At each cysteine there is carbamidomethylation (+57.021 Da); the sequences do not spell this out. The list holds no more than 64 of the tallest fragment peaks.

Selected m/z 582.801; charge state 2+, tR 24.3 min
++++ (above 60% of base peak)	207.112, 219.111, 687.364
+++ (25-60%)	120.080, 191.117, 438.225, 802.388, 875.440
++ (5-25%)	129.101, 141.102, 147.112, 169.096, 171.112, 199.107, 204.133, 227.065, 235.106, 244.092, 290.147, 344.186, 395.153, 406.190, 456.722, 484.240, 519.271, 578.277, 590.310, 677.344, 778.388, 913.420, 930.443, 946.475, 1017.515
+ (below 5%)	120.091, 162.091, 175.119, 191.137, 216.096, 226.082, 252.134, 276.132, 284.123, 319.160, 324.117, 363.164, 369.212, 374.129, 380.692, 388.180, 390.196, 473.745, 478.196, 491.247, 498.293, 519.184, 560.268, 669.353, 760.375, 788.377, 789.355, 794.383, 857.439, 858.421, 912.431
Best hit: FAAPTVSTNEK
Confidence: firm, 99%
Modified residues: none
Molecular formula: C51H81N13O18
Theoretical neutral mass: 1163.5823 Da
Matched intensity: 49%
Bonds covered: 9 of 10
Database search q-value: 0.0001
Protein match: Trafficking protein particle complex subunit (trpp-4, Q20100)
Position in protein: 103-113
Ions assigned: 147.112 y1 | 390.196 y3 | 491.247 y4 | 578.277 y5 | 677.344 y6 | 778.388 y7 | 875.440 y8 | 438.225 y8++ | 946.475 y9 | 473.745 y9++ | 1017.515 y10 | 219.111 b2 | 290.147 b3 | 129.101 y1-H2O | 560.268 y5-H2O | 760.375 y7-H2O | 380.692 y7-H2O++ | 857.439 y8-H2O | 858.421 y8-NH3 | 191.117 a2 | 141.102 int AP-CO | 169.096 int AP | 171.112 int PT-CO | 199.107 int PT | 216.096 int TN | 226.082 int NE-H2O | 244.092 int NE | 369.212 int APTV | 120.080 imm. F

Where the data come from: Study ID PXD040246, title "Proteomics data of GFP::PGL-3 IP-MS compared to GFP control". Sample origin: Caenorhabditis elegans. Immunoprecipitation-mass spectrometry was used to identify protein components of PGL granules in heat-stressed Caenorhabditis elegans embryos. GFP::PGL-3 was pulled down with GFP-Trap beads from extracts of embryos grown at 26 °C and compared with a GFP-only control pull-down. Sample conditions: material: embryos; treatment: heat stress (26 °C); extract: GFP-Trap immunoprecipitation. Peptides were generated by digestion with trypsin. The instrument in this experiment was Orbitrap Exploris 480; ions were fragmented by HCD.